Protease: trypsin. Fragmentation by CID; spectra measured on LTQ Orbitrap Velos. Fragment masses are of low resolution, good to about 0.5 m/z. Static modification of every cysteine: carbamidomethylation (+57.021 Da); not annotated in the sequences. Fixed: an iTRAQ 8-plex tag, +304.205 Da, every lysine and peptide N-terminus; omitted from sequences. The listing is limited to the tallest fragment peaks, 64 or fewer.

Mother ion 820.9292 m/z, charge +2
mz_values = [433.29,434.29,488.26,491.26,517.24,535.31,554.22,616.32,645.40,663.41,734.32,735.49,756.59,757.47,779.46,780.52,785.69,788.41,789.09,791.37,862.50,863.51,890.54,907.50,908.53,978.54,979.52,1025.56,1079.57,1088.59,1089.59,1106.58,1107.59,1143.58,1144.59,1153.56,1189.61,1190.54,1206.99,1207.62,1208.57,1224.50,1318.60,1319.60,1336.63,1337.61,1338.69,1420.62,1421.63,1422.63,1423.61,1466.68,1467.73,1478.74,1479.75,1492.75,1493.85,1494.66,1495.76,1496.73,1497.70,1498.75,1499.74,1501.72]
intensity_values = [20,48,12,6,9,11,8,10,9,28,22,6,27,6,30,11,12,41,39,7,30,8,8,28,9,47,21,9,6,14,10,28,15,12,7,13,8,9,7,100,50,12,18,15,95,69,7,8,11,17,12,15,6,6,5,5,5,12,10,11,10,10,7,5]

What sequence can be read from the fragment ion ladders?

Precursor record: m/z 820.9292 | charge 2+ | neutral mass 1639.844 Da.

y ions read from the C-terminal end; the starting point is water plus a proton (19.018):
y ion 488.26: +469.24 = a gap that this step does not resolve
y ion 616.32: +128.06 = Q
y ion 779.46: +163.14 = Y
y ion 907.50: +128.04 = Q
y ion 978.54: +71.04 = A
y ion 1106.58: +128.04 = Q
y ion 1207.62: +101.04 = T
What remains between the final y ion and the whole peptide (MH+)? 433.23 = E with the terminal +304.21

Take a proton (1.007) as the start and read the b series from the N-terminus:
b1 434.29: +433.28 = E with the terminal +304.21
b2 535.31: +101.02 = T
b3 663.41: +128.10 = Q
b4 734.32: +70.91 = A
b5 862.50: +128.18 = Q
b6 1025.56: +163.06 = Y
b7 1153.56: +128.00 = Q
b8 1224.50: +70.94 = A
b10 1466.68: +242.18 = perhaps E + L/I, or N + Q (order unknown)
The last b ion falls 156.16 short of MH+ minus water, which corresponds to R

Combined: ETQAQYQA{242.18}R. These steps give only the mass of each gap.

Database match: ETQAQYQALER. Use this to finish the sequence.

- LE: calculated 242.127, observed 242.18
The peptide's calculated mass is 1639.847 Da.

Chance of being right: 99%
Ion assignments: y10 at 1207.62, y10 13C at 1208.57, b1 at 434.29, y8 at 978.54, y6 at 779.46, b5 at 862.50, b3 at 663.41, y9 at 1106.58, y7 at 907.50, b4 at 734.32, y8 13C at 979.52, y9 13C at 1107.59, b10 at 1466.68, y9-H2O at 1088.59, b7 at 1153.56, y4 at 488.26, b8 at 1224.50, b2 at 535.31, y6 13C at 780.52, y5 at 616.32, b6 at 1025.56, b3-H2O at 645.40, b2-H2O at 517.24, y7 13C at 908.53, b5 13C at 863.51, y7-NH3 at 890.54, y10-H2O at 1189.61, b4 13C at 735.49, b10 13C at 1467.73